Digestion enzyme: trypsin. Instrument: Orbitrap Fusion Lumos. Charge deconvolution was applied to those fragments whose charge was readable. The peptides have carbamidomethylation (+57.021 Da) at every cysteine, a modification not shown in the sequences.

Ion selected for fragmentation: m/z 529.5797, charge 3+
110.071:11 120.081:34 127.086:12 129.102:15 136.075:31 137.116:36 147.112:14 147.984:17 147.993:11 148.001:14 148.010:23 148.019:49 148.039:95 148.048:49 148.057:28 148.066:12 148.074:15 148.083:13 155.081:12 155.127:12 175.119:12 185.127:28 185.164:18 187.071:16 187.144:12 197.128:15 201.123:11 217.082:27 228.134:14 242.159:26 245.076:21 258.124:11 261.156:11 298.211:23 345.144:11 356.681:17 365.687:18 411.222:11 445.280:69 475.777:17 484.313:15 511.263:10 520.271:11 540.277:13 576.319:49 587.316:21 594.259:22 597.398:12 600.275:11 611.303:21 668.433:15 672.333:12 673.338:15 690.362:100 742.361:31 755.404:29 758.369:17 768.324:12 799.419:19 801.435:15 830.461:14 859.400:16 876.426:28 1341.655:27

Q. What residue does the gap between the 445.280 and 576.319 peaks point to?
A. gap=131.039; residue=methionine (M); residue mass=131.040

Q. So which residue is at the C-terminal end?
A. Arginine [R].

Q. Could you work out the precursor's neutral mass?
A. The m/z less the proton mass (1.00728), all multiplied by 3, is 1585.717 Da.

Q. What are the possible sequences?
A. DEK(+8)DSQGENMFLR(+10)
Probability correct: 0.99
Competing matches: -

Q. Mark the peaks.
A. {"y1": 185.127, "y2": 298.211, "y3": 445.280, "y4": 576.319, "y5": 690.362, "y7": 876.426, "b2": 245.076, "b7": 768.324, "y5-NH3": 673.338, "y7-NH3": 859.400, "a2": 217.082, "imm. F": 120.081}

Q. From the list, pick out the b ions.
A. b2 and b7.

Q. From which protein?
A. Nuclear pore complex protein Nup93 (NUP93, Q8N1F7), residues 556 to 568.

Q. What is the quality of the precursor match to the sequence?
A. Error +0.7 ppm vs. calculated m/z 529.5793.

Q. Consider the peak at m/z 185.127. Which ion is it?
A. The peak at m/z 185.127 is assigned to y1, which represents the last residue (R), charge 1+.